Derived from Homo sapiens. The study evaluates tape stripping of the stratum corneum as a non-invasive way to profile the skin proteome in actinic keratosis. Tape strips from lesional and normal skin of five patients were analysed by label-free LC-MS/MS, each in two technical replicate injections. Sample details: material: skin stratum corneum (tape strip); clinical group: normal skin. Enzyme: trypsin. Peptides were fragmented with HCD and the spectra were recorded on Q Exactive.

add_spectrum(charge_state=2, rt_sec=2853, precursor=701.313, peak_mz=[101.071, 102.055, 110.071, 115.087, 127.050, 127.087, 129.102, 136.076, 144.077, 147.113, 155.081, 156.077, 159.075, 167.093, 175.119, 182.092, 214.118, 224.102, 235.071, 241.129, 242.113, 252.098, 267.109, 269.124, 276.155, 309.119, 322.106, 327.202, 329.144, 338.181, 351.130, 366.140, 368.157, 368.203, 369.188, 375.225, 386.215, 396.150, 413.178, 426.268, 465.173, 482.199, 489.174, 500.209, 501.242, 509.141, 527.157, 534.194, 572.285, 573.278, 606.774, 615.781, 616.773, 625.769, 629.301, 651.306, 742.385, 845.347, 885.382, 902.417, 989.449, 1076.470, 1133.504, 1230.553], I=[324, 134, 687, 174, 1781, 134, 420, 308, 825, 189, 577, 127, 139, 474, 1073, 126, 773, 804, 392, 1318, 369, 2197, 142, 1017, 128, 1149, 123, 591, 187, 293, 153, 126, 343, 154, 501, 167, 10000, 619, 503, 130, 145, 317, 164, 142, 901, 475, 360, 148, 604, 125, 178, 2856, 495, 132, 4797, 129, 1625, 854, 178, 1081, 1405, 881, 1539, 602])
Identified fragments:
  127.09 int(PG-CO)
  144.08 a1
  155.08 int(PG)
  175.12 y1
  224.10 int(PGS-H2O)
  241.13 a2
  242.11 int(PGS)
  252.10 b2-NH3
  269.12 b2
  309.12 b3-NH3
  329.14 int(PGSS)
  368.20 y3-H2O
  369.19 y3-NH3
  386.22 y3
  396.15 b4-NH3
  413.18 b4
  482.20 b5-H2O
  489.17 int(PGSSC(cam))
  500.21 b5
  501.24 y4
  572.29 y5
  606.77 y12-H2O++
  615.78 y12++
  629.30 y6
  742.39 y7
  885.38 y8-NH3
  902.42 y8
  989.45 y9
  1076.47 y10
  1133.50 y11
  1230.55 y12
Interpretation: (cam)-NPGSSC(cam)IGADPNR, probability 0.75